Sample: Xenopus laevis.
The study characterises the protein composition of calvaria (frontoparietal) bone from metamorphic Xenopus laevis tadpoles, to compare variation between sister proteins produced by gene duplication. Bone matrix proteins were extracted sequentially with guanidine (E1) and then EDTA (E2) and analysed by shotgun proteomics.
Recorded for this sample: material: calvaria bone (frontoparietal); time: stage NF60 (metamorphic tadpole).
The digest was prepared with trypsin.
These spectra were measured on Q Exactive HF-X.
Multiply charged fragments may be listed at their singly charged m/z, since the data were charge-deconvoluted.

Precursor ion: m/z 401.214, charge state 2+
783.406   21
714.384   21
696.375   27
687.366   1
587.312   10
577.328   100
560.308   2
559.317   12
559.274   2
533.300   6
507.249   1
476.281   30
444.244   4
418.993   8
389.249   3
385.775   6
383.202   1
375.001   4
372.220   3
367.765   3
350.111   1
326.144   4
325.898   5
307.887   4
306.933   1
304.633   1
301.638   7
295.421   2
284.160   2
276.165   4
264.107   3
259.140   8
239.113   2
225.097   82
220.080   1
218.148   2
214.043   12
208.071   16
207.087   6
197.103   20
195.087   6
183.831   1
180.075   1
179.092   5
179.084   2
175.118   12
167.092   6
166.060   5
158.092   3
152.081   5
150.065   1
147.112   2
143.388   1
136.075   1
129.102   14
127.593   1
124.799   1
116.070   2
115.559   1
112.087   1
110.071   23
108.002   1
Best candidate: SHTSLTR [0.99]
Modifications: none
Explained intensity: 66%
Bond coverage: 6 of 6
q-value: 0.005
Observed mass: 800.413 Da
Order not fixed by the main ion series: none
Annotation: {"110.071": "immonium H", "112.087": "immonium R-NH3", "158.092": "y1-NH3", "175.118": "y1", "197.103": "a2", "207.087": "b2-H2O", "225.097": "b2", "239.113": "int(HT)", "259.140": "y2-NH3", "276.165": "y2", "326.144": "b3", "372.220": "y3-NH3", "389.249": "y3", "476.281": "y4", "559.317": "y5-H2O", "577.328": "y5", "696.375": "y6-H2O", "714.384": "y6"}